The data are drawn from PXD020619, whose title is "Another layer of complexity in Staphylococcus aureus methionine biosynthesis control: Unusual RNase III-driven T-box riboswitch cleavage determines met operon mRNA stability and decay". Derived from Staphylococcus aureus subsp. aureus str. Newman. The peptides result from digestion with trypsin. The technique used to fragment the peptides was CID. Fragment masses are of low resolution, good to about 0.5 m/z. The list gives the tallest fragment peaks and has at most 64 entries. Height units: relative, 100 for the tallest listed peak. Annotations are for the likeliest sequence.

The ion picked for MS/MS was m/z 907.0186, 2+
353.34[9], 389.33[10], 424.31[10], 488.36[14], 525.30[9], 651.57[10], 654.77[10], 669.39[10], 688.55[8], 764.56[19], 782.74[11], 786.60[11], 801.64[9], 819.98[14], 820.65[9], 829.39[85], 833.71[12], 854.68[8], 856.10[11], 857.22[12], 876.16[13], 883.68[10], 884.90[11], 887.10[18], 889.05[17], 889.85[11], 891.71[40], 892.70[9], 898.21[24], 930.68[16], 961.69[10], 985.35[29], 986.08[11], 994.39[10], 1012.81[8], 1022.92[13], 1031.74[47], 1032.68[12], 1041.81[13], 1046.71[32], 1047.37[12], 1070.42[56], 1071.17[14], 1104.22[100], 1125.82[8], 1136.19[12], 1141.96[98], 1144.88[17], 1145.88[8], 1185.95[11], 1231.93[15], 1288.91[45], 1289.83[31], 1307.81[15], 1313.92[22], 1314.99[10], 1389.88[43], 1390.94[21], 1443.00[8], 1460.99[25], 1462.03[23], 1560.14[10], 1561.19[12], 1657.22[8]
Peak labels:
389.33  y3
488.36  y4
688.55  y6
801.64  y7
930.68  y8
1031.74  y9
1144.88  y10
1231.93  y11
1288.91  y12
1389.88  y13
1460.99  y14
1560.14  y15
1657.22  y16
829.39  y16^2
353.34  b3
424.31  b4
525.30  b5
669.39  b7
883.68  b9
1012.81  b10
1125.82  b11
651.57  b7-18
764.56  b8-18
1307.81  b13-18
898.21  prec-18^2
1032.68  y9 13C
1145.88  y10 13C
1289.83  y12 13C
1390.94  y13 13C
1462.03  y14 13C
Top candidate: [Carbamidomethyl]-VPVATGSLTELTVVLEK
Estimated probability: 80%